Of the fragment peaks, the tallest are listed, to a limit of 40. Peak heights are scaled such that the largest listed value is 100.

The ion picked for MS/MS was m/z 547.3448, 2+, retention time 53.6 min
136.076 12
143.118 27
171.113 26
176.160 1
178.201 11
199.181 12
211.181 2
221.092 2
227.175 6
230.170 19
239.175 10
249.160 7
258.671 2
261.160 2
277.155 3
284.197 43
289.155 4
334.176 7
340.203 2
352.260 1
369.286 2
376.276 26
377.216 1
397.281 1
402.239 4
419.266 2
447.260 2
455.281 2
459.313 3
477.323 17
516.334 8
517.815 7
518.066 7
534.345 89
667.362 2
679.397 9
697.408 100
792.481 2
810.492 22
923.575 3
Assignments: {"Imm-Y": 136.08, "a(2)": 143.12, "b(2)": 171.11, "int IL-28": 199.18, "int YG": 221.09, "int IL": 227.18, "cleaved tag": 230.17, "int LY-28": 249.16, "int LY": 277.16, "b(3)": 284.20, "int LYG": 334.18, "y(4)-18^2": 340.20, "a(4)": 369.29, "y(1)": 376.28, "b(4)": 397.28, "int LLYG": 447.26, "y(2)-18": 459.31, "y(2)": 477.32, "y(3)-18": 516.33, "y(3)": 534.35, "y(4)-18": 679.40, "y(4)": 697.41, "y(5)-18": 792.48, "y(5)": 810.49, "y(6)": 923.58}
Best hit: GILLYGTK[TMT6plex] - 0.99
Theoretical neutral mass: 1092.6746 Da
Intensity explained: 88%
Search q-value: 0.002
Measured neutral mass: 1092.675 Da
Order not fixed by the main ion series: G1-I2

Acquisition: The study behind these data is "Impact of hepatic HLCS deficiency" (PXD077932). Species: Mus musculus. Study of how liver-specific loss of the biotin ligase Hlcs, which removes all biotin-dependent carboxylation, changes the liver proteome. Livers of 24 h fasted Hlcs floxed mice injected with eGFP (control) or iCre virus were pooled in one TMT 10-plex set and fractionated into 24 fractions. Conditions of this sample: run type: fraction series; material: liver; genotype: Hlcs floxed; time: 24 h fasted; tmt mix: eGFP-injected control and iCre-injected Hlcs liver knockout; fraction: 6. Peptides were generated by digestion with trypsin. Precursors were fragmented using HCD; instrument: Orbitrap Fusion Lumos.